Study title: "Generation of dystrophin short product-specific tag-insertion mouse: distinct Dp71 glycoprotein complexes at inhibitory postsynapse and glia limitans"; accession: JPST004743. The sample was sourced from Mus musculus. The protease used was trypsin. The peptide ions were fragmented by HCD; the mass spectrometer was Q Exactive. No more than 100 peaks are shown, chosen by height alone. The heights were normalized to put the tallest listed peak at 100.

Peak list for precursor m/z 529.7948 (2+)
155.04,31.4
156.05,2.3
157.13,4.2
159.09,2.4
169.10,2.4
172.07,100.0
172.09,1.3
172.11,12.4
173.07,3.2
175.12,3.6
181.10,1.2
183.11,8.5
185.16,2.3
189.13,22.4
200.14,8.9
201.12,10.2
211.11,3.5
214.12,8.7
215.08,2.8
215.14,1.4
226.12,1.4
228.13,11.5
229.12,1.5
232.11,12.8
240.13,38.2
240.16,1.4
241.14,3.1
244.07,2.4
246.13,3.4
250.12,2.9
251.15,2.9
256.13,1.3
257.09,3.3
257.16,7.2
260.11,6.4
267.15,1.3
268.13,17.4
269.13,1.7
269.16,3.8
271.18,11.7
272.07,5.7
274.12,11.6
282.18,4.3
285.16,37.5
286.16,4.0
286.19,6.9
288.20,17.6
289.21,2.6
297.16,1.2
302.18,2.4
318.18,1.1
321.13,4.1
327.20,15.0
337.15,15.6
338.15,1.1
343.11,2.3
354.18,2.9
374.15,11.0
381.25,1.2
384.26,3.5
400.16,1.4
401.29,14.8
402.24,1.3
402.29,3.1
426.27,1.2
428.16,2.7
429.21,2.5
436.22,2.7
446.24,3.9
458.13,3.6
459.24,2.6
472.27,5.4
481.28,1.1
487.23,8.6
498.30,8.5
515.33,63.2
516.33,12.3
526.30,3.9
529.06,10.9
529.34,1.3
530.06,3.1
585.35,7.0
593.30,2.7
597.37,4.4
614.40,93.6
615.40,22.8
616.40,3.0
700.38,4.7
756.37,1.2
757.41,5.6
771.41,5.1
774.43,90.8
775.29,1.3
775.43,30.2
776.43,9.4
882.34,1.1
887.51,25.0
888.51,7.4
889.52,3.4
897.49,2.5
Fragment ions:
  189.13 y1
  288.20 y2
  401.29 y3
  515.33 y4
  614.40 y5
  774.43 y6
  887.51 y7
  172.07 b2
  285.16 b3
  172.11 y1-NH3
  271.18 y2-NH3
  384.26 y3-NH3
  498.30 y4-NH3
  597.37 y5-NH3
  757.41 y6-NH3
  155.04 b2-NH3
  267.15 b3-H2O
  268.13 b3-NH3
  428.16 b4-NH3
  257.16 a3
  200.14 int NL-CO
  214.12 int VN
  228.13 int NL
  232.11 int C(+57.02)V-CO
  246.13 int LC(+57.02)-CO
  260.11 int C(+57.02)V
  274.12 int LC(+57.02)
  327.20 int VNL
  374.15 int C(+57.02)VN
  426.27 int VNLV
  487.23 int NLC(+57.02)V
  156.05 b2-NH3 M+1
  173.07 b2 M+1
  269.13 b3-NH3 M+1
  286.16 b3 M+1
  289.21 y2 M+1
  402.29 y3 M+1
  516.33 y4 M+1
  615.40 y5 M+1
  616.40 y5 M+2
  775.43 y6 M+1
  888.51 y7 M+1
  889.52 y7 M+2
First choice: GNLC(+57.02)VNLVR(+14.02) (fairly high)
Mods: carbamidomethylation on C4 and methylation on R9 | Chemical formula: C44H79N15O13S | Precursor error: +4.5 ppm | Cleavages seen: 7 of 8 | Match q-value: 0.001 | Precursor neutral mass: 1057.575 Da